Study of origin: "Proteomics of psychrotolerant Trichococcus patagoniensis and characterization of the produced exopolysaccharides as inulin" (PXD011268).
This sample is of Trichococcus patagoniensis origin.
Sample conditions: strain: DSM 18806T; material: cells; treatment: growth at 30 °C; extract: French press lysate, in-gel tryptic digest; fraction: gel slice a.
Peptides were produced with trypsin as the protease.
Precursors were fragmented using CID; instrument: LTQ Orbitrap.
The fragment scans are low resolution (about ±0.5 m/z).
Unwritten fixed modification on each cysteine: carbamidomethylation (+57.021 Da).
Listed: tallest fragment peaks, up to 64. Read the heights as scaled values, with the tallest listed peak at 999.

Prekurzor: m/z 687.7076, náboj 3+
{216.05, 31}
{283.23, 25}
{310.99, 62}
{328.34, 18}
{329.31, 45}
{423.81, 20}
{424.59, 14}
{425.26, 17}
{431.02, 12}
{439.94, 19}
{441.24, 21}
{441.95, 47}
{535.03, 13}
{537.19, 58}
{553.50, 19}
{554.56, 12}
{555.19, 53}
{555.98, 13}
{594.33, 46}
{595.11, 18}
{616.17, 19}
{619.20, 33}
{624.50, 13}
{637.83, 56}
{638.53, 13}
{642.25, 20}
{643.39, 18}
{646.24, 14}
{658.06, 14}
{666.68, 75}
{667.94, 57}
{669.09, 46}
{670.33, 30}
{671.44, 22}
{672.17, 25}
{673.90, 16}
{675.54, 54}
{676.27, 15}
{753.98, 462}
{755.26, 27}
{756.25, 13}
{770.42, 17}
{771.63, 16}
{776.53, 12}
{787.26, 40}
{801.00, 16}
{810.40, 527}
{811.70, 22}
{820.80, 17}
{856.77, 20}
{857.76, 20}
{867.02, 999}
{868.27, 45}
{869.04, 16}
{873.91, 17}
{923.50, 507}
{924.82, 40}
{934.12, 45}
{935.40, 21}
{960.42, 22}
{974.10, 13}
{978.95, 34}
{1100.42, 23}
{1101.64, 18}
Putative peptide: NTILIMTSNLGATALRDEK
Confidence: near certain, 99%
Modifications: none
Formula: C87H153N25O30S
Precursor error: +3.6 ppm
Explained intensity: 69%
Cleavages seen: 7 of 18
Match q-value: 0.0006
From protein: ATP-dependent Clp protease ATP-binding subunit ClpC (C8U37_12244, A0A2T5IC84)
Position in protein: 658-676
Species: Trichococcus patagoniensis
Measured neutral mass: 2060.101 Da
Peak labels:
{216.05, 31} = b2
{283.23, 25} = unassigned
{310.99, 62} = b3-H2O
{328.34, 18} = unassigned
{329.31, 45} = unassigned
{423.81, 20} = unassigned
{424.59, 14} = unassigned
{425.26, 17} = unassigned
{431.02, 12} = unassigned
{439.94, 19} = unassigned
{441.24, 21} = unassigned
{441.95, 47} = b4
{535.03, 13} = unassigned
{537.19, 58} = unassigned
{553.50, 19} = unassigned
{554.56, 12} = unassigned
{555.19, 53} = b5
{555.98, 13} = unassigned
{594.33, 46} = y11^2
{595.11, 18} = unassigned
{616.17, 19} = unassigned
{619.20, 33} = unassigned
{624.50, 13} = unassigned
{637.83, 56} = y12^2
{638.53, 13} = unassigned
{642.25, 20} = unassigned
{643.39, 18} = unassigned
{646.24, 14} = unassigned
{658.06, 14} = unassigned
{666.68, 75} = unassigned
{667.94, 57} = unassigned
{669.09, 46} = unassigned
{670.33, 30} = unassigned
{671.44, 22} = unassigned
{672.17, 25} = unassigned
{673.90, 16} = unassigned
{675.54, 54} = unassigned
{676.27, 15} = unassigned
{753.98, 462} = y14^2
{755.26, 27} = unassigned
{756.25, 13} = unassigned
{770.42, 17} = unassigned
{771.63, 16} = unassigned
{776.53, 12} = unassigned
{787.26, 40} = b7
{801.00, 16} = unassigned
{810.40, 527} = y15^2
{811.70, 22} = unassigned
{820.80, 17} = unassigned
{856.77, 20} = unassigned
{857.76, 20} = unassigned
{867.02, 999} = y16^2
{868.27, 45} = unassigned
{869.04, 16} = unassigned
{873.91, 17} = unassigned
{923.50, 507} = y17^2
{924.82, 40} = unassigned
{934.12, 45} = unassigned
{935.40, 21} = unassigned
{960.42, 22} = y9
{974.10, 13} = unassigned
{978.95, 34} = unassigned
{1100.42, 23} = unassigned
{1101.64, 18} = unassigned